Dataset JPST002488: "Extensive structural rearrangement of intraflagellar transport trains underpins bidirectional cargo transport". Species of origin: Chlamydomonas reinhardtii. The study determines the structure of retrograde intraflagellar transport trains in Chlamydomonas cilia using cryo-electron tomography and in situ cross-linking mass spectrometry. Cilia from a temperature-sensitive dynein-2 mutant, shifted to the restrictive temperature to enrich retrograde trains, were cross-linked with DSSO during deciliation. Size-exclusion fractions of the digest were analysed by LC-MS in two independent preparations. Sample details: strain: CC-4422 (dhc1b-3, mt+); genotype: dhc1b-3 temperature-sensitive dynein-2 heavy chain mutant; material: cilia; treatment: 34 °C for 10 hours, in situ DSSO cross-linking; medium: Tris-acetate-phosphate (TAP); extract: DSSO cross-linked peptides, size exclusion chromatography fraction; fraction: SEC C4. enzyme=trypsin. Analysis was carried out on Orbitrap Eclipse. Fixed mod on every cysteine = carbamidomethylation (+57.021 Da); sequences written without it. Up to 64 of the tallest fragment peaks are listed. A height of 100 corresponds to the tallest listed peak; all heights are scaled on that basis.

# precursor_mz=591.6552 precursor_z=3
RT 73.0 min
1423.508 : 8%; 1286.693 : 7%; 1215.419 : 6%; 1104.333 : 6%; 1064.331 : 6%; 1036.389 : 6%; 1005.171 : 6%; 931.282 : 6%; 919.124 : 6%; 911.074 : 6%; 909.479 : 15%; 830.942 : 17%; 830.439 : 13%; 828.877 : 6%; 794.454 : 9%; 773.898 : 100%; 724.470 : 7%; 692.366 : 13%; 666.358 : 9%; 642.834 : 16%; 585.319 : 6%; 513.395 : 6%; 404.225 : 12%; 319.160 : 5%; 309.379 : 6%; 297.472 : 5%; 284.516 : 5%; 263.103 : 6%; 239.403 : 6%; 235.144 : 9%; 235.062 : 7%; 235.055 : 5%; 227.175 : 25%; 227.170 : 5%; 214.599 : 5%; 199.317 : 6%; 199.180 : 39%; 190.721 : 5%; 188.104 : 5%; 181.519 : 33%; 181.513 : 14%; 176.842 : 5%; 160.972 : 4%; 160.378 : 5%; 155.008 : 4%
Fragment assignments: 773.898 y13++; 199.180 a2; 227.175 b2; 830.942 y14++ 13C; 642.834 y11++; 909.479 y8; 692.366 y12++; 830.439 y14++; 404.225 y4; 794.454 y7; 666.358 y6; 263.103 internal-DF; 585.319 y10++
Rank 1: ILYVDFLDKYVTAGR
Confidence: high, 99%
Modified residues: none | Share of listed intensity explained: 56% | Cleavages seen: 9 of 14 | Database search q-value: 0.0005 | Taxon: Chlamydomonas reinhardtii | Observed mass: 1771.944 Da | Stretches of unproven order: F6-L7, Y10-V11, T12-R15